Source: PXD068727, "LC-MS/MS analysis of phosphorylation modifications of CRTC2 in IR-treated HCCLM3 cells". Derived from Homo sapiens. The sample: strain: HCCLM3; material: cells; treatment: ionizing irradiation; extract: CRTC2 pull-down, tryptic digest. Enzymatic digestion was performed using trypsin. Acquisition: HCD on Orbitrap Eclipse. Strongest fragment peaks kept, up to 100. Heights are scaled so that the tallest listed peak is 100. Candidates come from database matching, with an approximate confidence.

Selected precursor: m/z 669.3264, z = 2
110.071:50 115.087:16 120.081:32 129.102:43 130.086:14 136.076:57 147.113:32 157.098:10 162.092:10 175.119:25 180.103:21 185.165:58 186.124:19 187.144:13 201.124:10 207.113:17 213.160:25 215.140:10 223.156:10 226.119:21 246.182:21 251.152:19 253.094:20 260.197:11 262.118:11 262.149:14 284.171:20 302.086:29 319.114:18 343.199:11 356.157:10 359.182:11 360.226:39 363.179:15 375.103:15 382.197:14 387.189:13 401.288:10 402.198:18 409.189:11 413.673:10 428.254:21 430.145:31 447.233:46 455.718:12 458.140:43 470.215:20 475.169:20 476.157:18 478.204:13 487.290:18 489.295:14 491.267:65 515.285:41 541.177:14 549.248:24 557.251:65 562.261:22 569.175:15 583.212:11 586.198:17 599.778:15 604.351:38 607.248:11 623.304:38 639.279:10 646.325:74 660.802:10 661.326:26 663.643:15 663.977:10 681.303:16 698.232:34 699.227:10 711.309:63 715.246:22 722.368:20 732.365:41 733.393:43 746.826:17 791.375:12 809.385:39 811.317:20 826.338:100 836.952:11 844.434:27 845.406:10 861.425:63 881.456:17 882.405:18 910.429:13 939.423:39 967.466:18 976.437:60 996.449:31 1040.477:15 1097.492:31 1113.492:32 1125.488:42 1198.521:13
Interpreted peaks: 175.119 y1 | 401.288 y3 | 623.304 y4 | 722.368 y5 | 882.405 y6 | 996.449 y7 | 1125.488 y8 | 213.160 b2 | 185.165 a2 | 660.802 parent-NH3^2
Best match: LVENC(cam)VC(cys)LLR
Assignment confidence: low
Neutral mass: 1336.638 Da